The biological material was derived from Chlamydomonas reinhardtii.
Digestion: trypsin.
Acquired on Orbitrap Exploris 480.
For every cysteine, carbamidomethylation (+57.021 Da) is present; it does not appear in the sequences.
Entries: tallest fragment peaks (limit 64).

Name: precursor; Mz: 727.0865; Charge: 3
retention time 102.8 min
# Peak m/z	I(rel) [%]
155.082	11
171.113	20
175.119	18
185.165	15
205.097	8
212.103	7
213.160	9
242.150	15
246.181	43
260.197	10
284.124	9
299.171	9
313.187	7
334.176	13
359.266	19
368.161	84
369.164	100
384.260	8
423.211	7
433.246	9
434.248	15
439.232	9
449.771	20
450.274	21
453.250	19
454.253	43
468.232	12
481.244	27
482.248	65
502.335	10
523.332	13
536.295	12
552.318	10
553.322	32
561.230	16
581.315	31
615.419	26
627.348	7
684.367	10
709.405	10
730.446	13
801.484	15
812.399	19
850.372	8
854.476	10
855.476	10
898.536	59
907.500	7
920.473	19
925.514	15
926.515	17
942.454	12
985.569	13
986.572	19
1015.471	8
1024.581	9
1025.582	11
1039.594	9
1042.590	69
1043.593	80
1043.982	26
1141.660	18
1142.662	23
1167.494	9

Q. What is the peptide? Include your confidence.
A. AVAGLSAGGIGALVGSPADLTLIR
ID confidence: near certain, 99%

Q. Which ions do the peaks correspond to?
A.
m/z 171.113: b2
m/z 175.119: y1
m/z 242.150: b3
m/z 284.124: internal-PAD
m/z 299.171: b4
m/z 384.260: y3-17
m/z 449.771: y8(2+)
m/z 450.274: y8(2+) 13C
m/z 502.335: y4
m/z 552.318: b7-18
m/z 615.419: y5
m/z 627.348: b8
m/z 684.367: b9
m/z 730.446: y6
m/z 801.484: y7
m/z 854.476: b11
m/z 855.476: b11 13C
m/z 898.536: y8
m/z 907.500: b12-18
m/z 925.514: b12
m/z 926.515: b12 13C
m/z 985.569: y9
m/z 1024.581: y10-18
m/z 1025.582: y10-18 13C
m/z 1042.590: y10
m/z 1043.593: y10 13C
m/z 1141.660: y11
m/z 1142.662: y11 13C